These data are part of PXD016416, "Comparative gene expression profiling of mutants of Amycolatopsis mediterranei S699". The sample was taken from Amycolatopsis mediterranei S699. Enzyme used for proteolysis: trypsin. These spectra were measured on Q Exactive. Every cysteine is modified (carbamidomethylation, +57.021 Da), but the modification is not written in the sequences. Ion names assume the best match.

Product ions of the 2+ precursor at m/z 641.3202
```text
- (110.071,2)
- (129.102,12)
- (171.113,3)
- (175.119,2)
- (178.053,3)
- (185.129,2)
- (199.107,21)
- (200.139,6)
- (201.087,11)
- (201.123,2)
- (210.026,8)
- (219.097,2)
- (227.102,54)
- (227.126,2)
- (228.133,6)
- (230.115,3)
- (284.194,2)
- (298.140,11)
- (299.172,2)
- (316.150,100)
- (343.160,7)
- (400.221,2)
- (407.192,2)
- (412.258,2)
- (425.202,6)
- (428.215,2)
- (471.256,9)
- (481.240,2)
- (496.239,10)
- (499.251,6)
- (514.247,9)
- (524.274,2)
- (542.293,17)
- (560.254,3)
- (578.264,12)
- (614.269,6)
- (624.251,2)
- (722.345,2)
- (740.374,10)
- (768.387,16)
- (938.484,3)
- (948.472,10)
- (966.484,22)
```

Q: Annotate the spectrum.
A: [(219.097, "y2 +EA"), (316.150, "y3 +P"), (514.247, "y5 +PT"), (200.139, "b2 +AK"), (400.221, "b4 +AE"), (471.256, "b5 +A"), (542.293, "b6 +A"), (768.387, "b8 +PE"), (966.484, "b10 +PT"), (201.087, "y2-H2O"), (298.140, "y3-H2O"), (496.239, "y5-H2O"), (948.472, "b10-H2O"), (171.113, "int PT-CO"), (199.107, "int PT"), (227.102, "int PE"), (343.160, "int AEAA"), (425.202, "int PEPT")]

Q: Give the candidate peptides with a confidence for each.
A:
* AKAEAAPEPTPEA, very strong

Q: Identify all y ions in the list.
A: y2, y3 and y5.

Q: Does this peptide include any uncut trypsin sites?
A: 1: after K2.

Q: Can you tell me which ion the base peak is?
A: m/z 316.150 is labelled y3, which refers to the last 3 residues (PEA), charge 1+.